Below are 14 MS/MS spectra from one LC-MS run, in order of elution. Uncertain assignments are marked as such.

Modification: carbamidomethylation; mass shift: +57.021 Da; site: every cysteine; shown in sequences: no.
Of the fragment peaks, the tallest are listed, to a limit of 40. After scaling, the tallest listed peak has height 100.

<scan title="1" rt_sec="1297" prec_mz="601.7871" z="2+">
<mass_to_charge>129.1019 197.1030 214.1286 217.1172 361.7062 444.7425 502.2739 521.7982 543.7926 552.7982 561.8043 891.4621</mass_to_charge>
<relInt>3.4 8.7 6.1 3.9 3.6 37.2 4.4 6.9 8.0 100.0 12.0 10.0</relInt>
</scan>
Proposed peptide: GRPARPSPS[+79.9663]PT
Posterior probability: 20%
Other candidates: GRPARPS[+79.9663]PSPT [15%]
The doubt is over which residue is modified.
Annotation (top candidate): 552.7982 is precursor-H3PO4^2, 444.7425 is b9-H3PO4^2, 891.4621 is y9-H3PO4, 197.1030 is b2-NH3, 214.1286 is b2, 217.1172 is y2, 361.7062 is b7^2

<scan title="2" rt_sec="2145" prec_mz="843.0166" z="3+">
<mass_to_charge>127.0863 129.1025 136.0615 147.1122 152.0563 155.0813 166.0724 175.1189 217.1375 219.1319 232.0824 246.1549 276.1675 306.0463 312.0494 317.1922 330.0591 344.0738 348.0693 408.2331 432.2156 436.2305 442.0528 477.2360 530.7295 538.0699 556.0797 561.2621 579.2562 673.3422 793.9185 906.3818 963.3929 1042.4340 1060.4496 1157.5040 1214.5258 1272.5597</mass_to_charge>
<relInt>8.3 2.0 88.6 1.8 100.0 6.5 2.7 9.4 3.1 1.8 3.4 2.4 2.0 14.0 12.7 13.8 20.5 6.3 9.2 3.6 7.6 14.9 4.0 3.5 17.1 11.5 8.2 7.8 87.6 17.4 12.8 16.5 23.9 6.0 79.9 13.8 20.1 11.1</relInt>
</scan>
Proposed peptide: AGLGHPAS[+79.9663]PGGSEDGPPGSEEEDAAR
Posterior probability: 80%
Other candidates: AGLGHPASPGGS[+79.9663]EDGPPGSEEEDAAR [10%]
The doubt is over which residue is modified.
Annotation (top candidate): 579.2562 is y11^2, 1060.4496 is y10, 963.3929 is y9, 1214.5258 is y12, 673.3422 is b8-H3PO4, 530.7295 is y10^2, 906.3818 is y8, 436.2305 is b5, 1157.5040 is y11, 317.1922 is y3, 1272.5597 is b15-H3PO4, 175.1189 is y1, 127.0863 is internal PG-CO, 561.2621 is y5, 432.2156 is y4, 155.0813 is internal PG, 1042.4340 is y10-H2O, 408.2331 is a5, 246.1549 is y2

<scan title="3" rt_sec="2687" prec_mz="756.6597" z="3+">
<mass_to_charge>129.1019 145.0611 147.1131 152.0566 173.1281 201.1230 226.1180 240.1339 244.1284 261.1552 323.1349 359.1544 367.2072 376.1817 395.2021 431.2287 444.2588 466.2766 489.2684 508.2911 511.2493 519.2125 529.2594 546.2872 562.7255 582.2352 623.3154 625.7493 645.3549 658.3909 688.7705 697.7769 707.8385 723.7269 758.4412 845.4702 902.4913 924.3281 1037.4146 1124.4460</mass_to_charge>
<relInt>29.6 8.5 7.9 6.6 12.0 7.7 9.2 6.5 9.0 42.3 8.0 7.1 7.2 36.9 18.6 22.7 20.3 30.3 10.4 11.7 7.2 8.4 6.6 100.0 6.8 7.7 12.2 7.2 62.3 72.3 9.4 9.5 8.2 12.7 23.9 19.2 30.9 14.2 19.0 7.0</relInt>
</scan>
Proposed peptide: ISGHLDS[+79.9663]DDDSGSGSLVGIDNK
Posterior probability: 95%
Other candidates: none in contention
Formula: C88H143N26O42P
Precursor mass error: -0.8 ppm
Matched intensity: 68%
Annotation: 546.2872 is y5, 645.3549 is y6, 261.1552 is y2, 376.1817 is y3, 902.4913 is y9, 129.1019 is y1-H2O, 758.4412 is y7, 845.4702 is y8, 1037.4146 is b10-H3PO4, 395.2021 is b4, 623.3154 is b6, 173.1281 is a2, 508.2911 is b5, 489.2684 is y4, 244.1284 is y2-NH3, 145.0611 is internal SG, 519.2125 is b10-H3PO4^2, 147.1131 is y1, 201.1230 is b2, 367.2072 is a4, 359.1544 is y3-NH3, 1124.4460 is b11-H3PO4, 562.7255 is b11-H3PO4^2, 529.2594 is y5-NH3, 240.1339 is b3-H2O

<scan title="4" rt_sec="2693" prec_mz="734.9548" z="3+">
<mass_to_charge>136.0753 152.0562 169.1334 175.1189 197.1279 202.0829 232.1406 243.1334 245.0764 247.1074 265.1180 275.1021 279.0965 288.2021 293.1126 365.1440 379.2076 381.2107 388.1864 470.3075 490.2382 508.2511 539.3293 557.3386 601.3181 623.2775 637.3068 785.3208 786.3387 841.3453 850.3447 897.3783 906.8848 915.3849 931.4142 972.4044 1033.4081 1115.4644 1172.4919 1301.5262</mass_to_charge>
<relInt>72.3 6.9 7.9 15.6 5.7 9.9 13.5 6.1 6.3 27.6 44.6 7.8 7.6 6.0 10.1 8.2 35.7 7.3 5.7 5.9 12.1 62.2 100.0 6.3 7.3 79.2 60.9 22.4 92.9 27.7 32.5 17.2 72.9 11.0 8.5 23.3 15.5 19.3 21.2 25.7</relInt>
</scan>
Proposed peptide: EYIEREES[+79.9663]DGEYDEFGR
Posterior probability: 99%
Other candidates: none in contention
Formula: C90H128N23O40P
Precursor mass error: -0.0 ppm
Matched intensity: 62%
Annotation: 786.3387 is y6, 623.2775 is y5, 906.8848 is y15-H3PO4^2, 136.0753 is immonium Y, 508.2511 is y4, 265.1180 is a2, 379.2076 is y3, 850.3447 is y14-H3PO4^2, 972.4044 is y8, 897.3783 is y7-H2O, 175.1189 is y1, 232.1406 is y2, 490.2382 is y4-H2O, 915.3849 is y7, 293.1126 is b2, 931.4142 is b7-H2O, 275.1021 is b2-H2O, 279.0965 is internal YD, 245.0764 is internal DE, 243.1334 is internal IE, 388.1864 is b3-H2O

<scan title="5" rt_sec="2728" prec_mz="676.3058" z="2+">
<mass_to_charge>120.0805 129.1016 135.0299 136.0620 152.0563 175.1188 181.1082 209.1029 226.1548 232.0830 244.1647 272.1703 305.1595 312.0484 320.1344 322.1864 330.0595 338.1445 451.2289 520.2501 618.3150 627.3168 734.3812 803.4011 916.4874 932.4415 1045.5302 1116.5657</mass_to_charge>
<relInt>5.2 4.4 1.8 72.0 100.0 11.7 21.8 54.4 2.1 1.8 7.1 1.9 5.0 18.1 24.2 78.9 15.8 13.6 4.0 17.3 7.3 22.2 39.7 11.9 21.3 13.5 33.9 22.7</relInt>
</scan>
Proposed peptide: HAELS[+79.9663]PVTDFR
Posterior probability: 99%
Other candidates: none in contention
Formula: C56H87N16O21P
Precursor mass error: +0.1 ppm
Matched intensity: 63%
Annotation: 322.1864 is y2, 209.1029 is b2, 734.3812 is y6, 1045.5302 is y9-H3PO4, 320.1344 is b3-H2O, 1116.5657 is y10-H3PO4, 627.3168 is precursor-H3PO4^2, 181.1082 is a2, 916.4874 is y8-H3PO4, 520.2501 is b5-H3PO4, 338.1445 is b3, 932.4415 is b9-H3PO4, 803.4011 is y7-H3PO4, 175.1188 is y1, 120.0805 is immonium F, 305.1595 is y2-NH3, 451.2289 is b4

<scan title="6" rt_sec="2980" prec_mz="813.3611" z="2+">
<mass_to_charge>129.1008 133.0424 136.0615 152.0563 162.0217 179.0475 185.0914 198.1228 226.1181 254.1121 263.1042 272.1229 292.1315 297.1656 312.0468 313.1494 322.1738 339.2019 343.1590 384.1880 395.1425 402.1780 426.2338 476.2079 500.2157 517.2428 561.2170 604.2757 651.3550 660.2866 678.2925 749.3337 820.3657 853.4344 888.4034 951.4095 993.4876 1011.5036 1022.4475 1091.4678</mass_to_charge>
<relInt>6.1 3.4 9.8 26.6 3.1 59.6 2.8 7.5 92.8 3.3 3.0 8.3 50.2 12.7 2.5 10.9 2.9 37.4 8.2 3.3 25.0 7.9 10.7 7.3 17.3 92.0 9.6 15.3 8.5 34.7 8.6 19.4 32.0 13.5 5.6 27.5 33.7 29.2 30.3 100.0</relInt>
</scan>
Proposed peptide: ARS[+79.9663]PSVAAMASPQLC
Posterior probability: 99%
Other candidates: none in contention
Formula: C63H109N20O24PS2
Precursor mass error: -1.6 ppm
Matched intensity: 87%
Annotation: 1091.4678 is b11-H2O, 226.1181 is internal PQ, 517.2428 is y4, 179.0475 is y1, 292.1315 is y2, 339.2019 is internal PQL, 660.2866 is b6-H2O, 820.3657 is b8, 1022.4475 is b10, 1011.5036 is b11-H3PO4, 951.4095 is b9, 395.1425 is b3, 749.3337 is b7, 500.2157 is y4-NH3, 604.2757 is y5, 853.4344 is b9-H3PO4, 297.1656 is b3-H3PO4, 313.1494 is internal SPQ, 426.2338 is internal SPQL, 561.2170 is b5-H2O, 678.2925 is b6, 651.3550 is b7-H3PO4, 402.1780 is b8-NH3^2, 198.1228 is internal PQ-CO, 476.2079 is b9^2, 133.0424 is immonium C(cam), 384.1880 is internal ASPQ, 185.0914 is internal PS

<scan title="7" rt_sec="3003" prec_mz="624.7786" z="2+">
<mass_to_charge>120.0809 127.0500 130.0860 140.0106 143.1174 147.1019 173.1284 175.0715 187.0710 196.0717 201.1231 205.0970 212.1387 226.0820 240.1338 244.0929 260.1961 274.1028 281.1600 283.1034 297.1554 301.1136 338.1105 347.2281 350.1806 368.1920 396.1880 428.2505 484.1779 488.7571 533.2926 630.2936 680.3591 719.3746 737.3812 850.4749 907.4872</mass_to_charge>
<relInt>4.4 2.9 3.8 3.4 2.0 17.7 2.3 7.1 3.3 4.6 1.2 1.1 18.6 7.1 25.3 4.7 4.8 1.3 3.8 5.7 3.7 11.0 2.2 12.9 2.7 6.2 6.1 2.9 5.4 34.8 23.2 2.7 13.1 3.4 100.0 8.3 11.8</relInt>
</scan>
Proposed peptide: SSS[+79.9663]GIGFGESLK
Posterior probability: 98%
Other candidates: none in contention
Formula: C50H82N13O22P
Precursor mass error: -0.7 ppm
Matched intensity: 66%
Annotation: 737.3812 is y7, 488.7571 is y10-H3PO4^2, 533.2926 is y5, 680.3591 is y6, 347.2281 is y3, 907.4872 is y9, 301.1136 is b4-H3PO4, 175.0715 is b2, 260.1961 is y2, 244.0929 is b3-H3PO4, 120.0809 is immonium F, 130.0860 is y1-NH3, 719.3746 is y7-H2O, 187.0710 is internal GE, 173.1284 is internal SL-CO, 338.1105 is internal S[+79.9663]GI, 274.1028 is internal GES, 201.1231 is internal SL, 205.0970 is internal GF

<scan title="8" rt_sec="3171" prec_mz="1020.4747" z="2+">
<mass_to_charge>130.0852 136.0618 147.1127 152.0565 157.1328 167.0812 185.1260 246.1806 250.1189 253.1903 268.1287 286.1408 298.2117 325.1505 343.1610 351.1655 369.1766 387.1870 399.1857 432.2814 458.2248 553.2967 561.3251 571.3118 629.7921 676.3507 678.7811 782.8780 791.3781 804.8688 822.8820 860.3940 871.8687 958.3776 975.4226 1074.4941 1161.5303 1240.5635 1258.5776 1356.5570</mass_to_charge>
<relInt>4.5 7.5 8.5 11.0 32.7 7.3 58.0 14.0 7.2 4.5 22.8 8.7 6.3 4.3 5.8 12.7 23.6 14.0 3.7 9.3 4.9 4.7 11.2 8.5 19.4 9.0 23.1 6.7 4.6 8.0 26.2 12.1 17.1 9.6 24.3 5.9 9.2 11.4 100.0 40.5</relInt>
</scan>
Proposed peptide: AIIPSTTPSVDS[+79.9663]DDESVVK
Posterior probability: 99%
Other candidates: none in contention
Formula: C83H139N20O37P
Precursor mass error: +0.0 ppm
Matched intensity: 79%
Annotation: 1258.5776 is y12-H3PO4, 185.1260 is b2, 1356.5570 is y12, 157.1328 is a2, 822.8820 is y16-H3PO4^2, 975.4226 is y9-H3PO4, 678.7811 is y12^2, 268.1287 is internal PST-H2O, 629.7921 is y12-H3PO4^2, 871.8687 is y16^2, 246.1806 is y2, 387.1870 is internal PSTT, 860.3940 is y8-H3PO4, 561.3251 is y5, 958.3776 is y8, 432.2814 is y4, 1161.5303 is y11-H3PO4, 676.3507 is y6, 286.1408 is internal PST, 147.1127 is y1, 298.2117 is b3, 1074.4941 is y10-H3PO4, 791.3781 is y7, 130.0852 is y1-NH3, 399.1857 is internal PSVD

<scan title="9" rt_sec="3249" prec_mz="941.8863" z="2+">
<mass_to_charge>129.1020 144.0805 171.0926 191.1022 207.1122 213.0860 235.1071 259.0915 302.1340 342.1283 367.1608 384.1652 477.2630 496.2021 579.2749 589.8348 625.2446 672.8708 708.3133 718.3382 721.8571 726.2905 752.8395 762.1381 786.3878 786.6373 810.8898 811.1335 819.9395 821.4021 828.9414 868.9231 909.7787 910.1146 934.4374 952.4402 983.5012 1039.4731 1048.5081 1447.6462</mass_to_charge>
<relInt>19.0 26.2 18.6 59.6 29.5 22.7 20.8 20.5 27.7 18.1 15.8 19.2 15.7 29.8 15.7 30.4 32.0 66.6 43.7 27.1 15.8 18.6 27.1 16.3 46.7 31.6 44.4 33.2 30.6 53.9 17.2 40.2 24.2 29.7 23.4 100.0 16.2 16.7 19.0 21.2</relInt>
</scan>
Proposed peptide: SFSKEELMSS[+79.9663]DLEETA
Posterior probability: 85%
Other candidates: none in contention
Formula: C75H120N17O35PS
Precursor mass error: -0.6 ppm
Matched intensity: 33%
Annotation: 952.4402 is b8, 191.1022 is y2, 821.4021 is b7, 708.3133 is b6, 207.1122 is a2, 302.1340 is y3-H2O, 934.4374 is b8-H2O, 235.1071 is b2, 1039.4731 is b9, 579.2749 is b5

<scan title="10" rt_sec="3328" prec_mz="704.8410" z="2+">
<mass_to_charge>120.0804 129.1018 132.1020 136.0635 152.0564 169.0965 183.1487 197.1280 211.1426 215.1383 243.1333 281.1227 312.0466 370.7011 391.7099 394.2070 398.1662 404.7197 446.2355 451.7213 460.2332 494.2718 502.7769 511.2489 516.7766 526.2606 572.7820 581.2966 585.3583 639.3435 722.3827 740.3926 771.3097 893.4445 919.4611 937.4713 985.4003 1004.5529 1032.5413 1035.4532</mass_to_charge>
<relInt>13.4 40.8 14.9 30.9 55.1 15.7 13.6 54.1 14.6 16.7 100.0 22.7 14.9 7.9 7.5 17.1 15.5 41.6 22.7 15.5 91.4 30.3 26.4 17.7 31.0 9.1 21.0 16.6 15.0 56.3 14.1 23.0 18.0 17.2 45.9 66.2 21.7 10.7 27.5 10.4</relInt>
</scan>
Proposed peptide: KPANDITS[+79.9663]QLEI
Posterior probability: 85%
Other candidates: none in contention
Formula: C57H98N15O24P
Precursor mass error: +2.0 ppm
Matched intensity: 32%
Annotation: 243.1333 is y2-H2O, 937.4713 is b9-H3PO4, 639.3435 is b6, 740.3926 is b7, 511.2489 is internal PANDI, 394.2070 is b4-NH3, 398.1662 is internal PAND, 132.1020 is y1, 722.3827 is b7-H2O, 1035.4532 is b9, 526.2606 is b5, 370.7011 is b7^2

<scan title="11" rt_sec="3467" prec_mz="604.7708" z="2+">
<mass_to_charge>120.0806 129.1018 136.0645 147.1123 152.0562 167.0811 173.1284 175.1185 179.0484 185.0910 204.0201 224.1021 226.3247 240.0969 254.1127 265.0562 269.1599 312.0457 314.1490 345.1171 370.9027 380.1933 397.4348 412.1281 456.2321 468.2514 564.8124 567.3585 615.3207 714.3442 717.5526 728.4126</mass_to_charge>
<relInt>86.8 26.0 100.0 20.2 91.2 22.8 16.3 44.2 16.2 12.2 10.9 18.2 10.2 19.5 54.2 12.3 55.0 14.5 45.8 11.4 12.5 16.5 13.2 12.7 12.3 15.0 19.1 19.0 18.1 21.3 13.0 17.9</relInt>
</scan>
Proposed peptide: S[+79.9663]PSELFAQHI
Posterior probability: 90%
Other candidates: SPS[+79.9663]ELFAQHI [10%]
The doubt is over which residue is modified.
Formula: C51H78N13O19P
Precursor mass error: -0.3 ppm
Matched intensity: 36%
Annotation (top candidate): 120.0806 is immonium F, 269.1599 is y2, 254.1127 is b3-H3PO4, 167.0811 is b2-H3PO4, 714.3442 is b7-H3PO4, 615.3207 is y5, 728.4126 is y6, 380.1933 is y3-NH3, 468.2514 is y4, 265.0562 is b2

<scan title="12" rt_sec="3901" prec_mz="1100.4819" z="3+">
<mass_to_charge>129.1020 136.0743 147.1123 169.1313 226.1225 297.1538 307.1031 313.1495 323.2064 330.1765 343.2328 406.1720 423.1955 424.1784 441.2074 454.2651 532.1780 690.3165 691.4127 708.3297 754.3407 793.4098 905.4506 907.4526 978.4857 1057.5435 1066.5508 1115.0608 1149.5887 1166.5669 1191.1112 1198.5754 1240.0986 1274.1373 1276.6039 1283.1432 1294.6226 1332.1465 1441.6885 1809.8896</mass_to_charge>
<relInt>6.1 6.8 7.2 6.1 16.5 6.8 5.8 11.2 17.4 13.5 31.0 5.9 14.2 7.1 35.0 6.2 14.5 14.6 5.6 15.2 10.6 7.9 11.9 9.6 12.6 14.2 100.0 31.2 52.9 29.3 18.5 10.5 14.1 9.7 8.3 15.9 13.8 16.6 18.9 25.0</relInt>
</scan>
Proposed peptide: GS[+79.9663]VSQPST[+79.9663]PS[+79.9663]PPKPTGIFQTSANSSFEPVK
Posterior probability: 45%
Other candidates: GSVS[+79.9663]QPST[+79.9663]PS[+79.9663]PPKPTGIFQTSANSSFEPVK [45%]; GS[+79.9663]VSQPS[+79.9663]TPS[+79.9663]PPKPTGIFQTSANSSFEPVK [5%]
The doubt is over which residue is modified.
Annotation (top candidate): 1066.5508 is y20^2, 1149.5887 is y22-H3PO4^2, 441.2074 is b5-H3PO4, 343.2328 is y3, 1166.5669 is y11, 1809.8896 is y17, 1441.6885 is y13, 323.2064 is internal PPK, 1332.1465 is y25-H3PO4^2, 1057.5435 is y20-H2O^2, 1240.0986 is y23-H3PO4^2, 1294.6226 is y12, 978.4857 is y9, 905.4506 is y17^2, 313.1495 is b4-H3PO4, 1198.5754 is y22^2, 907.4526 is y8, 1276.6039 is y12-H2O, 793.4098 is y7, 147.1123 is y1, 454.2651 is y4-H2O, 129.1020 is y1-H2O

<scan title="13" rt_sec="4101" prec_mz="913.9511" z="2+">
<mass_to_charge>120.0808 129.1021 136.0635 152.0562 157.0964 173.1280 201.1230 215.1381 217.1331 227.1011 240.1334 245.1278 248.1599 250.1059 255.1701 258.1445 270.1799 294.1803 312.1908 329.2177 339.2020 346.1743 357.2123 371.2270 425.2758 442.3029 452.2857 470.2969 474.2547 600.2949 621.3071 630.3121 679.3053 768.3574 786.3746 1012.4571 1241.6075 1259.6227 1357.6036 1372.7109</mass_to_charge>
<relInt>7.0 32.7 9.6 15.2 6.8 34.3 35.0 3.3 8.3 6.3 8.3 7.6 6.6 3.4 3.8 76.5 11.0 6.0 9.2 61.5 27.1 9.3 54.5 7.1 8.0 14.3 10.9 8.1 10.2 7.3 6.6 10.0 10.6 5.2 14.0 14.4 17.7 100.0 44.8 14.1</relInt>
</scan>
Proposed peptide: SLGVLPFTLNSGS[+79.9663]PEKT
Posterior probability: 80%
Other candidates: SLGVLPFTLNS[+79.9663]GSPEKT [10%]
The doubt is over which residue is modified.
Annotation (top candidate): 1259.6227 is y12-H3PO4, 258.1445 is b3, 329.2177 is a4, 357.2123 is b4, 1357.6036 is y12, 201.1230 is b2, 173.1280 is a2, 129.1021 is internal GV-CO, 339.2020 is b4-H2O, 442.3029 is a5, 1372.7109 is y13-H3PO4, 270.1799 is internal LGV, 452.2857 is b5-H2O, 679.3053 is y12^2, 474.2547 is y4, 630.3121 is y12-H3PO4^2, 346.1743 is internal PFT, 240.1334 is b3-H2O, 217.1331 is internal PF-CO, 470.2969 is b5, 245.1278 is internal PF, 600.2949 is y6-H3PO4, 120.0808 is immonium F, 157.0964 is internal GV, 248.1599 is y2, 227.1011 is internal PE, 215.1381 is internal TL

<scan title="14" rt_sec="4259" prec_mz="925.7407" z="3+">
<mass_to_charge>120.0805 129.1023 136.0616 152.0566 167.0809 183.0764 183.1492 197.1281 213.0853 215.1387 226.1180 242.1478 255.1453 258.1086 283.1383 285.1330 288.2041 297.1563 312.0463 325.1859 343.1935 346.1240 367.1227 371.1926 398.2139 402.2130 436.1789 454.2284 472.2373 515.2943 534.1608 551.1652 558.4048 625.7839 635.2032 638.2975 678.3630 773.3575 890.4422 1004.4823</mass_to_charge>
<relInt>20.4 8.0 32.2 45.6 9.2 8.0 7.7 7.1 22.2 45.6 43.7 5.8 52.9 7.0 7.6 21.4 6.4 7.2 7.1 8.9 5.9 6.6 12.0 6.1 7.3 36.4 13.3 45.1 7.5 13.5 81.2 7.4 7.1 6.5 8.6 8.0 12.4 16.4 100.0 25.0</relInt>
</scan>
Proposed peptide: EAGLTPS[+79.9663]PGDPMAGGGPQANPDYLFHV
Posterior probability: 70%
Other candidates: EAGLT[+79.9663]PSPGDPMAGGGPQANPDYLFHV [20%]
The doubt is over which residue is modified.
Annotation (top candidate): 890.4422 is y7, 534.1608 is internal PS[+79.9663]PGD, 255.1453 is y2, 215.1387 is internal LT, 454.2284 is b5-H2O, 226.1180 is internal PQ, 402.2130 is y3, 1004.4823 is y8, 213.0853 is internal DP, 285.1330 is internal FH, 120.0805 is immonium F, 773.3575 is internal PDYLFH, 515.2943 is y4, 678.3630 is y5, 183.0764 is b2-H2O, 283.1383 is internal GPQ, 472.2373 is b5, 297.1563 is internal PQA, 197.1281 is internal LT-H2O, 258.1086 is b3, 371.1926 is b4, 242.1478 is internal AGL

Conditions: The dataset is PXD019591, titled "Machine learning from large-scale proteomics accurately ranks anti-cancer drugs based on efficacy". Sampled organism(s): Homo sapiens. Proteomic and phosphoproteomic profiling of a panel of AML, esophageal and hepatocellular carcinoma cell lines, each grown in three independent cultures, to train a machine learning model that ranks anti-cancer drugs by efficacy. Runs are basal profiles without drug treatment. Sample details: material: cancer cell line. enzyme=trypsin. Instrument | Q Exactive Plus.